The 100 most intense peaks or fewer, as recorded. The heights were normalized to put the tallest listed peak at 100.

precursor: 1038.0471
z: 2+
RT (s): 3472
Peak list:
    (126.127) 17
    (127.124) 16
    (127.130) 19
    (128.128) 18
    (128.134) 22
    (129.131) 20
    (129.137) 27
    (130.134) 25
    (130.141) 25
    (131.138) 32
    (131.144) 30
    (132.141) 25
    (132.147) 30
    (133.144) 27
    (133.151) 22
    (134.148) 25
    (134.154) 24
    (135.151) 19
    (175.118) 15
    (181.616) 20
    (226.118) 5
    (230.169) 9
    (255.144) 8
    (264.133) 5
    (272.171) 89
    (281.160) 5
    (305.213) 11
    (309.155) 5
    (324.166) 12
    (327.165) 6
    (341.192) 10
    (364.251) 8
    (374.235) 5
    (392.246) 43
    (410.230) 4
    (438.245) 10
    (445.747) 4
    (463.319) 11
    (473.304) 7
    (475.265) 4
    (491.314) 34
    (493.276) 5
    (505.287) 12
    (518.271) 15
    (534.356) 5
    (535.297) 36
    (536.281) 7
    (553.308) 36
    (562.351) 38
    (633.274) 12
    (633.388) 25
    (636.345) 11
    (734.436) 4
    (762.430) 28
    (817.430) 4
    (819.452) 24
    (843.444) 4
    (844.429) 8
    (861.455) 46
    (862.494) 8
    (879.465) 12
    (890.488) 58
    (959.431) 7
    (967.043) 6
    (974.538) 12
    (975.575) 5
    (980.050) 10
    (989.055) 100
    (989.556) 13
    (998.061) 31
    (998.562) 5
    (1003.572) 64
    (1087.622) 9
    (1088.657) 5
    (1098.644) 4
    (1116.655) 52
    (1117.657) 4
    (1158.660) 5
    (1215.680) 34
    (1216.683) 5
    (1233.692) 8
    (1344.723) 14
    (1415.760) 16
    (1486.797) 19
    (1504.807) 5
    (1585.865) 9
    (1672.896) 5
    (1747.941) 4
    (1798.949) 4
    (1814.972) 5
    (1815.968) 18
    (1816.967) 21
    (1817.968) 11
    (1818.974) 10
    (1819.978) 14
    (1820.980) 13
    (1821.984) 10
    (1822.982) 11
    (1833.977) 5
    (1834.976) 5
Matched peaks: 175.118 y1, 272.171 y2, 633.274 y5, 959.431 y8, 392.246 b1, 491.314 b2, 562.351 b3, 633.388 b4, 762.430 b5, 819.452 b6, 890.488 b7, 1003.572 b8, 1116.655 b9, 255.144 y2-NH3, 341.192 y3-H3PO4, 438.245 y4-H3PO4, 535.297 y5-H3PO4, 636.345 y6-H3PO4, 861.455 y8-H3PO4, 974.538 y9-H3PO4, 1087.622 y10-H3PO4, 1158.660 y11-H3PO4, 1215.680 y12-H3PO4, 1344.723 y13-H3PO4, 1415.760 y14-H3PO4, 1486.797 y15-H3PO4, 1585.865 y16-H3PO4, 473.304 b2-H2O, 1098.644 b9-H2O, 364.251 a1, 463.319 a2, 534.356 a3, 734.436 a5, 862.494 a7, 975.575 a8, 1088.657 a9, 989.055 precursor-H3PO4(2+), 226.118 internal PQ, 309.155 internal PQT-H2O, 327.165 internal PQT, 305.213 tag ion, 126.127 reporter ion, 127.124 reporter ion, 127.130 reporter ion, 128.128 reporter ion, 128.134 reporter ion, 129.131 reporter ion, 129.137 reporter ion, 130.134 reporter ion, 130.141 reporter ion, 131.138 reporter ion, 131.144 reporter ion, 132.141 reporter ion, 132.147 reporter ion, 133.144 reporter ion, 133.151 reporter ion, 134.148 reporter ion, 134.154 reporter ion, 135.151 reporter ion, 989.556 precursor-H3PO4(2+) iso1, 1117.657 b9 iso1, 1216.683 y12-H3PO4 iso1
Potential peptides:
#1 [TMTpro]-SVAAEGALLPQTPPS[Phospho]PR	99%
Modifications: a TMTpro tag on the N-terminus and phosphorylation on S15 | Elemental formula: C82[13C]7H149N22[15N]2O30P | Calculated monoisotopic mass: 2074.0785 Da | Bond coverage: 12 of 16 | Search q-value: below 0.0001 | Source protein: Ras-specific guanine nucleotide-releasing factor RalGPS2 (RALGPS2, Q86X27) | Precursor neutral mass: 2074.080 Da

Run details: This sample is of Homo sapiens origin. The sample: strain: RPE1; material: cells; tmt mix: wild type and Cdh1 mutant, barasertib and untreated. The digesting enzyme was trypsin. Instrument = Orbitrap Eclipse; fragmentation = HCD.